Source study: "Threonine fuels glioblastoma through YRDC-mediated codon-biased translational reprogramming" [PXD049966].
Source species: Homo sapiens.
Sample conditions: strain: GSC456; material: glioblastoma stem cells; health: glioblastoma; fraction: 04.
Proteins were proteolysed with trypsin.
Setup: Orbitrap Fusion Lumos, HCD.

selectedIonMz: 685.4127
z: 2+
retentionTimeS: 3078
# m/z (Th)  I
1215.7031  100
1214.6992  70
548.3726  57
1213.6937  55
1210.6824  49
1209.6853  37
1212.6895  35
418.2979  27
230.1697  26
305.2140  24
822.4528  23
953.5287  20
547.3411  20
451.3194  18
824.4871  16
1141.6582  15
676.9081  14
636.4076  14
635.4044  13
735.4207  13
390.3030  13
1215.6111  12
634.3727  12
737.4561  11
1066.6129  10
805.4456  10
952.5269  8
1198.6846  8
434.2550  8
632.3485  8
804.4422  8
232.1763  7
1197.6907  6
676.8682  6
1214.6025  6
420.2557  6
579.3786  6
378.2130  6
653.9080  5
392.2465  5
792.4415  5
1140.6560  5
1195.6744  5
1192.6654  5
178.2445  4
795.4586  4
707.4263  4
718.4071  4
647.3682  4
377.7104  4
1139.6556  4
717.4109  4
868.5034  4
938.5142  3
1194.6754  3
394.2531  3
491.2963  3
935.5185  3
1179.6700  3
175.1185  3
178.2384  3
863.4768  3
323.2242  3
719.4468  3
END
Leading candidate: [TMTpro]-IESTSPK[TMTpro]
Certainty: probable
Close rivals: [TMTpro]-LESTSPK[TMTpro], outside chance
Modified residues: a TMTpro tag on the N-terminus and a TMTpro tag on K7 | Molecular formula: C48[13C]14H106N10[15N]4O19 | Cleavages seen: 6 of 6
Matched peaks for the leading candidate:
mz,ion
548.3726,y_2
418.2979,b_1
305.2140,cleaved tag
822.4528,b_5
547.3411,b_2
451.3194,y_1
635.4044,y_3
735.4207,b_4
390.3030,a_1
634.3727,b_3
952.5269,y_6
804.4422,b_5-H2O
707.4263,a_4
717.4109,b_4-H2O